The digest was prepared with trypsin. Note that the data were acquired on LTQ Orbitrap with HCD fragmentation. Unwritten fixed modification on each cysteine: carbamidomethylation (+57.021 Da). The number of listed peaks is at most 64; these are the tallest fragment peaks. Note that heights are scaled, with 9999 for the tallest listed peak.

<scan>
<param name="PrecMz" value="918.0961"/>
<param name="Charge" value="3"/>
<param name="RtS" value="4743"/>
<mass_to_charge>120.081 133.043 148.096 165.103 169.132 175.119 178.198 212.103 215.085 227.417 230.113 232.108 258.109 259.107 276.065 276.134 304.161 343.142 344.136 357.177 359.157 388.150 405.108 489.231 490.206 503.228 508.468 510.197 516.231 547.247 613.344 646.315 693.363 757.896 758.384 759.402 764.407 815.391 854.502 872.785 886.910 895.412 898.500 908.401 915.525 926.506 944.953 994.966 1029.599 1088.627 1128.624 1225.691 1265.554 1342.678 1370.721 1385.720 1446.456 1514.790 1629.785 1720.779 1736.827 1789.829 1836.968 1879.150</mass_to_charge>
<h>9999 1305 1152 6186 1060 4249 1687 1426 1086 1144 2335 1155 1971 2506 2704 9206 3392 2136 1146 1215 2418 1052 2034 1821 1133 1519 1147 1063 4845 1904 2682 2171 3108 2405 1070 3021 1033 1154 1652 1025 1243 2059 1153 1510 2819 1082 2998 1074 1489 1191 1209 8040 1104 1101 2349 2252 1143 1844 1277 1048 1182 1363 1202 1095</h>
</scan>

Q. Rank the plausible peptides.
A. FQMTQEVVCDECPNVK[+28.0313]LVNEER - 90%

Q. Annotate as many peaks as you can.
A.
ion	m/z
y1	175.119
y2	304.161
y4	547.247
y5	646.315
y6	759.402
y7	915.525
y9	1128.624
y10	1225.691
y10^2	613.344
y11	1385.720
y11^2	693.363
y13	1629.785
y13^2	815.391
y14	1789.829
y14^2	895.412
y15^2	944.953
b2	276.134
y7-NH3	898.500
y14-NH3^2	886.910
b2-NH3	259.107
b4-H2O	490.206
int(PN)	212.103
int(TQ)	230.113
int(QE)	258.109
int(CD)	276.065
int(QEV)	357.177
int(TQE)	359.157
int(CDE)	405.108
imm. F	120.081
imm. C(cam)	133.043

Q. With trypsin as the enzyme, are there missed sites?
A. No missed sites.

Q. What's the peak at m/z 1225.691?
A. The signal at m/z 1225.691 corresponds to y10, namely the last 10 residues (PNVKLVNEER), charge 1+.